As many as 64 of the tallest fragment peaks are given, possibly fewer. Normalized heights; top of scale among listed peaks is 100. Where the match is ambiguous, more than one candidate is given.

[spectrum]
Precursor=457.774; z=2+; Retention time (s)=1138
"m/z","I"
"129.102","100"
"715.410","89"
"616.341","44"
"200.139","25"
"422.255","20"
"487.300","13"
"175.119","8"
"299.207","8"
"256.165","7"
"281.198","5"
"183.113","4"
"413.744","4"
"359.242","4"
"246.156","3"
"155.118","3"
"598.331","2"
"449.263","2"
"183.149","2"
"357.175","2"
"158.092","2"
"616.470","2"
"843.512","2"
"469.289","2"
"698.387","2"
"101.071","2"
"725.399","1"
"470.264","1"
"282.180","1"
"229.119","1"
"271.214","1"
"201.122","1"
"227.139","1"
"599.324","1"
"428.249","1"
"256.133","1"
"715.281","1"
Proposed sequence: AKVEQLAR
How sure: almost certain
Calculated monoisotopic mass: 913.5345 Da
Share of listed intensity explained: 68%
Bonds covered: 7 of 7
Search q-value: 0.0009
Source protein: Cytosolic-abundant heat soluble protein 3 (CAHS3, J7M3T1)
Protein positions: 164-171
Stretches of unproven order: none
Peak labels: 101.071: imm Q, 158.092: y1-NH3, 175.119: y1, 183.113: b2-NH3, 200.139: b2, 201.122: int. VE-CO, 229.119: int. VE, 246.156: y2, 271.214: a3, 281.198: b3-H2O, 282.180: b3-NH3, 299.207: b3, 357.175: int. VEQ, 359.242: y3, 413.744: y7-NH3 2+, 422.255: y7 2+, 428.249: b4, 449.263: prec-NH3 2+, 469.289: y4-H2O, 470.264: int. VEQL, 487.300: y4, 598.331: y5-H2O, 616.341: y5, 698.387: y6-NH3, 715.410: y6, 843.512: y7

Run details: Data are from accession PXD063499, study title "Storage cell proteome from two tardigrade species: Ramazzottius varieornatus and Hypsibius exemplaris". Organisms in this study: Ramazzottius varieornatus and Hypsibius exemplaris. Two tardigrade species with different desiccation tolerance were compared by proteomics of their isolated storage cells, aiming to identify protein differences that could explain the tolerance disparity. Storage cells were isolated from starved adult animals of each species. Recorded for this sample: material: storage cells; treatment: starved 48 h. For digestion, trypsin was used. These are HCD spectra acquired on Orbitrap Exploris 480.